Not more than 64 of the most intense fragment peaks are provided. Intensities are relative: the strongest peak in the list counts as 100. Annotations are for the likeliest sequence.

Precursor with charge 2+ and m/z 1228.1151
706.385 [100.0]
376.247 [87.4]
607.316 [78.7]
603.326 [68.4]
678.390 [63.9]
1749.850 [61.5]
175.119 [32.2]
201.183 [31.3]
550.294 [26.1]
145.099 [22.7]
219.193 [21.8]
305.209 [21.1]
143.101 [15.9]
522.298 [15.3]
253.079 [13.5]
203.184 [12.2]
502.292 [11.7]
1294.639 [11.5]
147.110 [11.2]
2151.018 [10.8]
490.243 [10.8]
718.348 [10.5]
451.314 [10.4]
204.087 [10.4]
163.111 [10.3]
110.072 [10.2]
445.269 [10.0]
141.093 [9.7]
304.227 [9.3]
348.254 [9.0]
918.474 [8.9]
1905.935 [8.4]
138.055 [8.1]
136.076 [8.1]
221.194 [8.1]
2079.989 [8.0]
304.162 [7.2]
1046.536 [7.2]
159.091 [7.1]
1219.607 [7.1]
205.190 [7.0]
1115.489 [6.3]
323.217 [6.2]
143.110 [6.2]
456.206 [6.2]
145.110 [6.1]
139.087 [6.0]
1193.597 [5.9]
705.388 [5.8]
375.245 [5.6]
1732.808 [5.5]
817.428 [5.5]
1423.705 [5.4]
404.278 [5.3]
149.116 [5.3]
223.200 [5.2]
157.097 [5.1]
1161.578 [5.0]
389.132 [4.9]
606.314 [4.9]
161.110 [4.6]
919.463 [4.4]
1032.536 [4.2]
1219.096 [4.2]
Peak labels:
157.097  internal-GV
159.091  Imm-W
175.119  y1
304.162  y2
348.254  a1
376.247  b1
490.243  y3
522.298  a2
550.294  b2
603.326  y4
607.316  b3
678.390  a4
706.385  b4
718.348  y5
817.428  y6
918.474  y7
1032.536  b7
1046.536  y8
1161.578  b8
1193.597  y9
1219.096  precursor-18^2
1219.607  precursor-17^2
1294.639  y10
1423.705  y11
1732.808  y14-17
1749.850  y14
1905.935  y16
2079.989  y17
Candidate peptides:
1. [+304.2054]-AC[+71.0371]GVPTQETFQTVDLWER, probability 90%
Mods: an iTRAQ 8-plex tag on the N-terminus and propionamide on C2 | Monoisotopic mass: 2454.2156 Da | Precursor error: +0.0 ppm | Intensity explained: 65% | Backbone bonds with an ion: 15 of 17 | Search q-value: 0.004 | From protein: Transgelin (C7M84_013682, A0A423U9T8) | Measured neutral mass: 2454.216 Da

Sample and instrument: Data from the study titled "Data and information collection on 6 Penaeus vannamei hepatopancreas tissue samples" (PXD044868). The sample under study is from Penaeus vannamei. Experimental condition: material: hepatopancreas; treatment: white spot syndrome virus infection; time: 12 h post infection. Digestion was done with trypsin. Acquired on Q Exactive HF.